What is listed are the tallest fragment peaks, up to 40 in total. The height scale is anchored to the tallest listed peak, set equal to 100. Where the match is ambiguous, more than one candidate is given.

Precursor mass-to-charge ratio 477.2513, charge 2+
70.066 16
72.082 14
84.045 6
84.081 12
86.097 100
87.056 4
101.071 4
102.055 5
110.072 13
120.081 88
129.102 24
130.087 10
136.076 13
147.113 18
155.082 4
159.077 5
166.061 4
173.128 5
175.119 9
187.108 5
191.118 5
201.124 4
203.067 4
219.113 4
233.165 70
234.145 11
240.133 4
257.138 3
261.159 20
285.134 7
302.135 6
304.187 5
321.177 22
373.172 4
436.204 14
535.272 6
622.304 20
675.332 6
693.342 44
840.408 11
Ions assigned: V immonium = 72.082, K-NH3 immonium = 84.081, L/I immonium = 86.097, F immonium = 120.081, y1-H2O = 129.102, y1-NH3 = 130.087, y1 = 147.113, int. AS = 159.077, int. SV = 187.108, int. FA-CO = 191.118, int. DS = 203.067, int. FA = 219.113, a2 = 233.165, y2 = 234.145, b2 = 261.159, int. SVD = 302.135, y3 = 321.177, int. ASVD = 373.172, y4 = 436.204, y5 = 535.272, y6 = 622.304, y7-H2O = 675.332, y7 = 693.342, y8 = 840.408
Rank 1: LFASVDSSK
Conf.: almost certain
Calculated monoisotopic mass: 952.4866 Da
Precursor error: +1.6 ppm
Share of listed intensity explained: 83%
Cleavages seen: 8 of 8
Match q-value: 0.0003
Species: Caenorhabditis elegans
Precursor neutral mass: 952.488 Da
Residues whose order the peaks leave open: none

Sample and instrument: The study's record names Caenorhabditis elegans and Homo sapiens. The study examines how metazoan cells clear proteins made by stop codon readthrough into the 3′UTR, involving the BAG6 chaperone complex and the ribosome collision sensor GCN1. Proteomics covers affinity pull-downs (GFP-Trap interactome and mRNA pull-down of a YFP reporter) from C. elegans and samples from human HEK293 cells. The protease used was trypsin. The fragmentation method was HCD, and the measurements were made on Q Exactive HF.